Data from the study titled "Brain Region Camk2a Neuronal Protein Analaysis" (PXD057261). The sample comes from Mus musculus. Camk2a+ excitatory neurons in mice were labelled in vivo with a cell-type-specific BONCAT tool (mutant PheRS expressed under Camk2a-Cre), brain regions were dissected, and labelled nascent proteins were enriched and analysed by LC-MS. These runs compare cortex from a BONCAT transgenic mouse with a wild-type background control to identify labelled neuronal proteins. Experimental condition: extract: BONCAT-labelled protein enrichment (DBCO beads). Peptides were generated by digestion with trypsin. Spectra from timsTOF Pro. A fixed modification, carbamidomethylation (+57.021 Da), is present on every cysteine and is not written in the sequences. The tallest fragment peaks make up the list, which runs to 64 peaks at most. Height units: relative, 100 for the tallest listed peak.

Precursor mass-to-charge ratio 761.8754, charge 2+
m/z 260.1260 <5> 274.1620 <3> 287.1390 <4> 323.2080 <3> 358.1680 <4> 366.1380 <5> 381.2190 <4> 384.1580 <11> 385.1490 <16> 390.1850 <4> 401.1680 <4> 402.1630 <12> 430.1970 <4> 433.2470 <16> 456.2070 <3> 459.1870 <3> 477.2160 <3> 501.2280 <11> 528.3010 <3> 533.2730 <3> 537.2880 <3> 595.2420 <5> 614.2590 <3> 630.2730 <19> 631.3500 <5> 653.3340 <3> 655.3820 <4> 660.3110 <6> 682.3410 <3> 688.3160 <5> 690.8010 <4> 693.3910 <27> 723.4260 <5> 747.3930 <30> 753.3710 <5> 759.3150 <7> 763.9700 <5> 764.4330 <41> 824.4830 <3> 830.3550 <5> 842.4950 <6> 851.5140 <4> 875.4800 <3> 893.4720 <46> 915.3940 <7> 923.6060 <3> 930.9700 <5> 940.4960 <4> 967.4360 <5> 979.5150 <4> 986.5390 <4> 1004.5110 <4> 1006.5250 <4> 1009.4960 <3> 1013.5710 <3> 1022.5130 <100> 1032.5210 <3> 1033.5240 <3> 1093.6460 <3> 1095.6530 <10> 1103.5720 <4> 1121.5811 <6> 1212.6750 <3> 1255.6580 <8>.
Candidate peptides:
  [Formyl]-TASNVEEAFINTAK [toss-up, 40%]
Observed mass: 1521.736 Da
Assigned peaks: 260.1260 = a3; 402.1630 = b4; 433.2470 = y4; 501.2280 = b5; 630.2730 = b6; 693.3910 = y6; 747.3930 = y7-NH3; 759.3150 = b7; 764.4330 = y7; 830.3550 = b8; 893.4720 = y8; 1004.5110 = y9-H2O; 1022.5130 = y9; 1103.5720 = y10-H2O; 1121.5811 = y10